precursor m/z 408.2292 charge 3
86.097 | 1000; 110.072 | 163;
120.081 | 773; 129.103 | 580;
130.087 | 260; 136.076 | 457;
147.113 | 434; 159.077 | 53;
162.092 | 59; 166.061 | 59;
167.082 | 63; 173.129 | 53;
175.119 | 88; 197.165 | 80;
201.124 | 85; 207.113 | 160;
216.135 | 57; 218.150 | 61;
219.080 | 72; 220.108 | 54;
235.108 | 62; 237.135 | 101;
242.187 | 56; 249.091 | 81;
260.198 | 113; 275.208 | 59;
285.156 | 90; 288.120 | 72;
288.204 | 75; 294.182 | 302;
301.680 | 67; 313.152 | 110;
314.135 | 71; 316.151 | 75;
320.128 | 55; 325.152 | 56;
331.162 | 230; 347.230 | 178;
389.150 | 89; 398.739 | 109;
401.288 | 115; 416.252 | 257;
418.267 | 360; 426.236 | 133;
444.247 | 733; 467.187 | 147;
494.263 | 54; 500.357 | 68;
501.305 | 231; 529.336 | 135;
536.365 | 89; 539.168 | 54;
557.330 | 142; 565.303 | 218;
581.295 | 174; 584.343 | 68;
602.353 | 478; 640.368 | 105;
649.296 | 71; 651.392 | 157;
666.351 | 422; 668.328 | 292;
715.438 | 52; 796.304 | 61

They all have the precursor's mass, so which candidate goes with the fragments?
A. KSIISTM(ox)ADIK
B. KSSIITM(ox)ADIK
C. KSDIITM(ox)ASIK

Candidate C. b and y ions with a match: 4 for A, 5 for B and 10 for C.

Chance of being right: 99%
Matched peaks:
imm. L/I 86.097
y1-18 129.103
y1-17 130.087
y1 147.113
int AS 159.077
y4-17^2+ 201.124
b2 216.135
int M(ox)A 219.080
y2-18 242.187
int TM(ox) 249.091
y2 260.198
b3-18 313.152
b3-17 314.135
int SDI 316.151
int TM(ox)A 320.128
b3 331.162
y3 347.230
a4 416.252
y4 418.267
b4-18 426.236
b4 444.247
y5-64 501.305
a5 529.336
b5 557.330
y5 565.303
y6-64 602.353
b6-18 640.368
y6 666.351
y7-64 715.438